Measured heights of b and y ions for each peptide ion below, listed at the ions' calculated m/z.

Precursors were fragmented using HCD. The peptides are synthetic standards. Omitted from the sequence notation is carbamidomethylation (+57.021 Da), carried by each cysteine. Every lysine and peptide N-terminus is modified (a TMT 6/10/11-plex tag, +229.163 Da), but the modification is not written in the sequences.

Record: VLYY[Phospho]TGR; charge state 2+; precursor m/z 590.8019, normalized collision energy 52
175.119:6099 [y1]  232.140:2700 [y2]  329.239:10000 [b1]  333.188:1200 [y3]  442.323:7402 [b2]  576.218:400 [y4]  605.386:1899 [b3]  739.281:300 [y5]  852.365:200 [y6]

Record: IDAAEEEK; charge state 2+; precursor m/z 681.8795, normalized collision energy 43
343.254:2800 [b1]  376.276:3501 [y1]  458.281:10000 [b2]  505.318:2100 [y2]  529.318:3701 [b3]  600.355:2100 [b4]  634.361:1400 [y3]  729.398:2200 [b5]  834.441:1100 [y5]  858.441:1400 [b6]
905.478:1200 [y6]  987.483:1000 [b7]  1020.505:1000 [y7]

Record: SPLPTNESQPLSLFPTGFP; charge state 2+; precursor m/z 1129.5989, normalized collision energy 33
116.071:1000 [y1]  263.139:800 [y2]  317.202:900 [b1]  320.160:200 [y3]  421.208:500 [y4]  518.261:3999 [y5]  527.339:5601 [b3]  665.329:1200 [y6]  725.440:1000 [b5]  839.482:900 [b6]
968.525:1700 [b7]  1055.557:1600 [b8]  1075.582:100 [y10]  1183.616:10000 [b9]  1280.668:300 [b10]  1393.752:1400 [b11]  1480.785:1300 [b12]  1593.869:1200 [b13]  1740.937:1400 [b14]

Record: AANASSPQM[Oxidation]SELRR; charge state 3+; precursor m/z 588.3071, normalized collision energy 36
175.119:5835 [y1]  222.656:3333 [y3 2+]  287.177:833 [y4 2+]  301.207:1666 [b1]  330.693:833 [y5 2+]  486.287:4167 [b3]  516.766:1666 [y8 2+]  557.324:5835 [b4]  644.357:6665 [b5]  660.379:833 [y5]
731.389:10000 [b6]  794.901:833 [b13 2+]  956.500:833 [b8]

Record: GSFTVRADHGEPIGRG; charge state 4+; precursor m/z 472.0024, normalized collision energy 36
232.140:100 [y2]  250.153:2000 [y5 2+]  289.162:1500 [y3]  374.224:300 [b2]  400.882:2700 [b9 3+]  402.246:1801 [y4]  419.889:1200 [b10 3+]  439.258:200 [b6 2+]  462.904:600 [b11 3+]  495.255:100 [b12 3+]
499.299:6201 [y5]  521.292:300 [b3]  532.290:10000 [b8 2+]  600.820:900 [b9 2+]  622.340:300 [b4]  628.341:300 [y6]  629.331:1200 [b10 2+]  685.363:600 [y7]  693.852:800 [b11 2+]

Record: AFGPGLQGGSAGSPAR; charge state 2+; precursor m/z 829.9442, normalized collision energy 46
175.119:5400 [y1]  246.156:300 [y2]  301.207:10000 [b1]  343.209:2100 [y3]  430.241:500 [y4]  448.276:3601 [b2]  487.262:800 [y5]  505.297:3501 [b3]  558.299:700 [y6]  602.350:300 [b4]
645.331:300 [y7]  659.371:3999 [b5]  702.353:400 [y8]  759.374:1000 [y9]  772.456:1100 [b6]  887.433:500 [y10]  900.514:400 [b7]  957.536:100 [b8]  1000.517:200 [y11]  1014.557:100 [b9]
1057.538:200 [y12]  1154.591:300 [y13]  1211.613:400 [y14]  1358.681:200 [y15]